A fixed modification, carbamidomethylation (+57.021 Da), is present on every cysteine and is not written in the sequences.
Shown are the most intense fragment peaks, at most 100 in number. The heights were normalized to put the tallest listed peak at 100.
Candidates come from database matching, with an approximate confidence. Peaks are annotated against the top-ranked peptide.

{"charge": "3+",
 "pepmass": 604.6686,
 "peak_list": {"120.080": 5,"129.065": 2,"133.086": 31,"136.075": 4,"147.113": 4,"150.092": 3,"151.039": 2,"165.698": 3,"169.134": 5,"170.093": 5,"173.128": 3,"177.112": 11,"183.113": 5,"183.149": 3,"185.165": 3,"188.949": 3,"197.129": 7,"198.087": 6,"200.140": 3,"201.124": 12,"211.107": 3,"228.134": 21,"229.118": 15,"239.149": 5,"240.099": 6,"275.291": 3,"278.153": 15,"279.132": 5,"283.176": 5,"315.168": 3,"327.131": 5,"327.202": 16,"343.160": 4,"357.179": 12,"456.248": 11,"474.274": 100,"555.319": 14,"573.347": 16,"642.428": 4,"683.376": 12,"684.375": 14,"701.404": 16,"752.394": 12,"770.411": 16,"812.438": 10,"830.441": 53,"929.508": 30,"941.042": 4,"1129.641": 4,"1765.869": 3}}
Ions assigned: 147.113 y1 +K, 278.153 y2 +M, 474.274 y4 +PV, 573.347 y5 +V, 701.404 y6 +Q, 830.441 y7 +E, 929.508 y8 +V, 1129.641 y10 +SL, 228.134 b2 +LN, 327.202 b3 +V, 456.248 b4 +E, 555.319 b5 +V, 683.376 b6 +Q, 770.411 b7 +S, 684.375 y6-17, 812.438 y7-18, 211.107 b2-17, 752.394 b7-18, 200.140 a2, 169.134 internal-VP-28, 173.128 internal-SL-28, 183.113 internal-SL-18, 197.129 internal-VP, 201.124 internal-SL, 229.118 internal-VE, 315.168 internal-VQS, 343.160 internal-NVE, 357.179 internal-EVQ
What it could be: {"LNVEVQSLVEQVPVMK": "99%"}
Theoretical neutral mass: 1810.9863 Da | Precursor error: -1.3 ppm | From protein: Structural maintenance of chromosomes protein (LOC113499145, A0A7E5W3U5) | Protein positions: 813-828 | Taxon: Trichoplusia ni | Measured neutral mass: 1810.984 Da | Order not shown by the fragments: L1-N2, P13-V14

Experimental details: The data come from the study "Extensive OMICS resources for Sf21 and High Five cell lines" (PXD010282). Species listed for the study: Spodoptera frugiperda and Trichoplusia ni. Protease for the digest: trypsin. Fragment peaks have been charge-reduced to 1+ wherever their charge could be determined.